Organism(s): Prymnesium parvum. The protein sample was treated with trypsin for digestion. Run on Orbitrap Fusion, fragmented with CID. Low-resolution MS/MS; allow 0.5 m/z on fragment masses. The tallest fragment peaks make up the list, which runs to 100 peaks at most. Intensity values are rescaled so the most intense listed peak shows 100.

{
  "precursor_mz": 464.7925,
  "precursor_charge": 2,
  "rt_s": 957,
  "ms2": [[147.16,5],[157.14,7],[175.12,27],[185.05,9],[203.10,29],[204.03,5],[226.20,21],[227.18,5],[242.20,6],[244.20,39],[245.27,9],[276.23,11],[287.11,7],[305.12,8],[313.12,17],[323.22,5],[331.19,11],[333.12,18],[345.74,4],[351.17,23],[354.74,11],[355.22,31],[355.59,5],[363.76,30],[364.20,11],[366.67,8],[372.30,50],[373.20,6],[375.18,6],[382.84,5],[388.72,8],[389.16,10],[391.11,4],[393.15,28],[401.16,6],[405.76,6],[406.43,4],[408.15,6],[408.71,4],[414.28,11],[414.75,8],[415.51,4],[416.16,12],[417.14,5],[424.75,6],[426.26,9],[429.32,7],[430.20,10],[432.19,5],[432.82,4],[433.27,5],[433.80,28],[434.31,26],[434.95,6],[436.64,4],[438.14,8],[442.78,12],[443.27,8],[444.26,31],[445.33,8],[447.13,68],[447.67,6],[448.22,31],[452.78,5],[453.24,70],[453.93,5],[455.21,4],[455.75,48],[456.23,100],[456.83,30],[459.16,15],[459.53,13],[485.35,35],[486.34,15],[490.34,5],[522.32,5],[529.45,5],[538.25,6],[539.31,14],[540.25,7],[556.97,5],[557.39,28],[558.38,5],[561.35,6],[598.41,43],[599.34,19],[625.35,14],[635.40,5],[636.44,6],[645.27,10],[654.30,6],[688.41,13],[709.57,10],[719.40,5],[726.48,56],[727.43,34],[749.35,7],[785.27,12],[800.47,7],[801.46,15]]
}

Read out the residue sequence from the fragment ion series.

At charge 2+, a precursor m/z of 464.7925 gives a neutral mass of 927.570 Da.

The y series goes from the C-terminus, and its starting value is water plus a proton (19.018):
y1 147.16: +128.14 = K/Q
y2 244.20: +97.04 = P
y3 372.30: +128.10 = K/Q
y4 485.35: +113.05 = L/I
y5 598.41: +113.06 = L/I
y6 726.48: +128.07 = K/Q
What is left from the last y ion to MH+: 202.10 = a gap that fits A + M, or D + S, or T + T (order open)

The b series is read from the N-terminus and starts from a proton (1.007):
b2 203.10: +202.09 = a gap that fits A + M, or D + S, or T + T (order open)
b3 331.19: +128.09 = K/Q
b4 444.26: +113.07 = L/I
b5 557.39: +113.13 = L/I
Delta mass, final b ion to full peptide (MH+ minus water): 353.18 = a stretch that the mass alone does not identify

That gives {202.09}(K/Q)LL(K/Q)P(K/Q); these steps do not settle the rest. Read L as L or I.

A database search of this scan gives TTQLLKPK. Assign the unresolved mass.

TT weighs 202.095, for the gap of 202.09.
Whole peptide: calculated 927.575 Da, measured 927.570.

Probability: 99%
Matched peaks: 147.16 (y1), 175.12 (a2), 185.05 (b2-H2O), 203.10 (b2), 226.20 (y2-H2O), 244.20 (y2), 313.12 (b3-H2O), 331.19 (b3), 363.76 (y6²⁺), 372.30 (y3), 373.20 (y3+i), 414.28 (y7²⁺), 426.26 (b4-H2O), 444.26 (b4), 445.33 (b4+i), 455.75 (p-H2O²⁺), 485.35 (y4), 486.34 (y4+i), 539.31 (b5-H2O), 557.39 (b5), 558.38 (b5+i), 598.41 (y5), 599.34 (y5+i), 726.48 (y6), 727.43 (y6+i)